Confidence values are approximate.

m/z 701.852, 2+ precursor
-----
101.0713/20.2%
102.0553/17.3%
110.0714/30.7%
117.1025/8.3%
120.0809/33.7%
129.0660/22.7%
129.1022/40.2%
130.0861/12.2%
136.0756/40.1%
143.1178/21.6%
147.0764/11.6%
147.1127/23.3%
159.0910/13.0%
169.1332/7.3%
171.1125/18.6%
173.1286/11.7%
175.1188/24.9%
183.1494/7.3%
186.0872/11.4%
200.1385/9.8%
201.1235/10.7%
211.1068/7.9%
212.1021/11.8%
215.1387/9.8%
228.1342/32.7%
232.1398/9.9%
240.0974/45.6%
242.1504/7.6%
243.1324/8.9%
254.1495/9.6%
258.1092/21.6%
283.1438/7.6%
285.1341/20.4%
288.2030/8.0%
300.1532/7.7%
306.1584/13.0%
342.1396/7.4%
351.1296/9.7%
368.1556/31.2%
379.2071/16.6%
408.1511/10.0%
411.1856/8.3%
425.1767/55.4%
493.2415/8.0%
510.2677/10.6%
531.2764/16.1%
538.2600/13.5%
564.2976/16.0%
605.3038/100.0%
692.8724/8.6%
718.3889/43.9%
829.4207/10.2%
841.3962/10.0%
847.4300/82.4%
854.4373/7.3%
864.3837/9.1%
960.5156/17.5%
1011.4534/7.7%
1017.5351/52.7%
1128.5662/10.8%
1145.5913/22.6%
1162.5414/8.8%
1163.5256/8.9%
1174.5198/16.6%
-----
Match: EQQGIELPEFGR
Probability correct: 99%
PTMs: none
Chemical formula: C61H95N17O21
Monoisotopic mass: 1401.6888 Da
Matched intensity: 58%
Backbone bonds with an ion: 9 of 11
Precursor neutral mass: 1401.689 Da
Residues the ladder does not order: E1-Q2, P8-E9
Interpreted peaks: 101.0713 = Q immonium, 102.0553 = a1, 120.0809 = F immonium, 143.1178 = int GI-CO, 171.1125 = int GI, 175.1188 = y1, 186.0872 = int QG, 215.1387 = int IE-CO, 232.1398 = y2, 240.0974 = b2-H2O, 243.1324 = int IE, 258.1092 = b2, 300.1532 = int GIE, 368.1556 = b3-H2O, 379.2071 = y3, 425.1767 = b4-H2O, 538.2600 = b5-H2O, 564.2976 = y10-H2O++, 605.3038 = y5, 718.3889 = y6, 829.4207 = y7-H2O, 847.4300 = y7, 960.5156 = y8, 1017.5351 = y9, 1128.5662 = y10-NH3, 1145.5913 = y10

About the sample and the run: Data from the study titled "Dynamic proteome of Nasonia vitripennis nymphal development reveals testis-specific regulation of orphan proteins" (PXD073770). Species sampled: Nasonia vitripennis. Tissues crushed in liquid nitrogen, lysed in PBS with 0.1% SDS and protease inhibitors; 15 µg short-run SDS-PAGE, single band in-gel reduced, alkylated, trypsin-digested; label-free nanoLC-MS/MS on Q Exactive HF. Protein digestion was performed with trypsin. Instrument of acquisition: Q Exactive HF.